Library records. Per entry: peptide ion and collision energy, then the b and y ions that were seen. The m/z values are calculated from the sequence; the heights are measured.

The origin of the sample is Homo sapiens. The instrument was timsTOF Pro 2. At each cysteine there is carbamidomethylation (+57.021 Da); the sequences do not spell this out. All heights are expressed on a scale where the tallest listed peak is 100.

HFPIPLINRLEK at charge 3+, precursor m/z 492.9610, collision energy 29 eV
285.1346	68	b2
382.1874	42	b3
389.2395	38	y3
491.8058	100	y8 2+
495.2714	75	b4
548.3478	60	y9 2+
659.3835	64	y5
705.4083	43	b6
772.4676	39	y6
885.5516	54	y7
982.6044	86	y8

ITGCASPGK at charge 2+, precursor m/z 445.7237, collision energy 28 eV
301.1870	100	y3
388.2191	28	y4
459.2562	36	y5
619.2868	24	y6
676.3083	46	y7
687.3130	17	b7
777.3560	48	y8

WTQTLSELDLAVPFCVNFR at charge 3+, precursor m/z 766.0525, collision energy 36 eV
288.1343	9	b2
416.1928	9	b3
470.2289	34	y7 2+
517.2405	46	b4
519.7631	19	y8 2+
535.2987	18	y4
630.3246	37	b5
695.3293	9	y5
717.3566	23	b6
842.3978	77	y6
846.3992	9	b7
939.4506	100	y7
1038.5189	47	y8
1074.5103	21	b9
1109.5560	19	y9
1258.6313	26	b11